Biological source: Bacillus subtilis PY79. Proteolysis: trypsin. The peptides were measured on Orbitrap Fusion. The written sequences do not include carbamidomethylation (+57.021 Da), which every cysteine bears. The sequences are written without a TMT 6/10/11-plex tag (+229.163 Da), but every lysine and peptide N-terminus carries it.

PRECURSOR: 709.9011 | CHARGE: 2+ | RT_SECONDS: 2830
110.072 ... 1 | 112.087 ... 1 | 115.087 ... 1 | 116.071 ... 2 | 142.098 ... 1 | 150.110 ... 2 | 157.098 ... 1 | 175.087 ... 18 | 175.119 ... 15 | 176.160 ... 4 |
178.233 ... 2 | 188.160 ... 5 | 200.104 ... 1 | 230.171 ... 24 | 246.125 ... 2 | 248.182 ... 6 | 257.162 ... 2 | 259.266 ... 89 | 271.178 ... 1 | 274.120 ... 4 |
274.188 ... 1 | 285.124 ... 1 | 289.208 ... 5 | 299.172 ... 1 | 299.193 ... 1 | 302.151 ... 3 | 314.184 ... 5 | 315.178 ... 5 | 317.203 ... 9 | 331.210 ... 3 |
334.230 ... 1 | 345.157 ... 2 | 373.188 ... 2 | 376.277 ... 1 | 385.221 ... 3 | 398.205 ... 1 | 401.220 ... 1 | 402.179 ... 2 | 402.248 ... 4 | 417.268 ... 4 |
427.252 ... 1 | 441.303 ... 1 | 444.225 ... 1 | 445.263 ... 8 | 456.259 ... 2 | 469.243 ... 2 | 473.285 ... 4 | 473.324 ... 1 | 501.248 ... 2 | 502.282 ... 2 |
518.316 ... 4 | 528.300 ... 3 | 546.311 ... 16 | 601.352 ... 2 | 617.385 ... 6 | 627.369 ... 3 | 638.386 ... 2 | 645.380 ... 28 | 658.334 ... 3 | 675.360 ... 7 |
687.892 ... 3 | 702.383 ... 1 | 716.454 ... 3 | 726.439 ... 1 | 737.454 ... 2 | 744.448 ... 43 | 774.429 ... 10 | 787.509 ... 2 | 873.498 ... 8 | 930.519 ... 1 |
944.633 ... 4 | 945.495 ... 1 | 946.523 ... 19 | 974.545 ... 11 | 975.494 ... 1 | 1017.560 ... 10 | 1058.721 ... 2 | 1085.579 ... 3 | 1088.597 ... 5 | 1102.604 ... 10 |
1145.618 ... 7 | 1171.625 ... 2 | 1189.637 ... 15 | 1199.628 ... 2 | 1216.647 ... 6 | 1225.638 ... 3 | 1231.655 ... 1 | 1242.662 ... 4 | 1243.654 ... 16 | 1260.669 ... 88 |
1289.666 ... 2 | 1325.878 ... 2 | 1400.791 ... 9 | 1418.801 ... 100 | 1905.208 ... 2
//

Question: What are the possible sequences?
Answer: SQTVVW[+15.9949]AAGVR 0.90

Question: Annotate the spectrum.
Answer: y(1) at 175.119, y(2) at 274.188, y(3) at 331.210, y(4) at 402.248, y(5) at 473.285, y(6) at 675.360, y(7) at 774.429, y(8) at 873.498, y(9) at 974.545, y(10) at 1102.604, b(1) at 317.203, b(2) at 445.263, b(3) at 546.311, b(4) at 645.380, b(5) at 744.448, b(6) at 946.523, b(7) at 1017.560, b(8) at 1088.597, b(9) at 1145.618, y(2)-NH3 at 257.162, y(3)-NH3 at 314.184, y(4)-NH3 at 385.221, y(5)-NH3 at 456.259, y(6)-NH3 at 658.334, y(10)-NH3 at 1085.579, b(2)-H2O at 427.252, b(3)-H2O at 528.300, b(4)-H2O at 627.369, b(5)-H2O at 726.439, a(1) at 289.208, a(2) at 417.268, a(3) at 518.316, a(4) at 617.385, a(5) at 716.454, parent at 1418.801, internal AAG at 200.104, internal AAGV at 299.172, internal W[+15.9949]AA at 345.157, internal VW[+15.9949]A at 373.188, internal VVW[+15.9949] at 401.220, internal W[+15.9949]AAG at 402.179, internal VW[+15.9949]AA at 444.225, imm(R-NH3) at 112.087, whole tag at 230.171

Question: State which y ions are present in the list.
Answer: y1, y2, y3, y4, y5, y6, y7, y8, y9 and y10.

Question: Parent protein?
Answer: NADH dehydrogenase-like protein YumB (yumB, O05267), residues 257 to 267.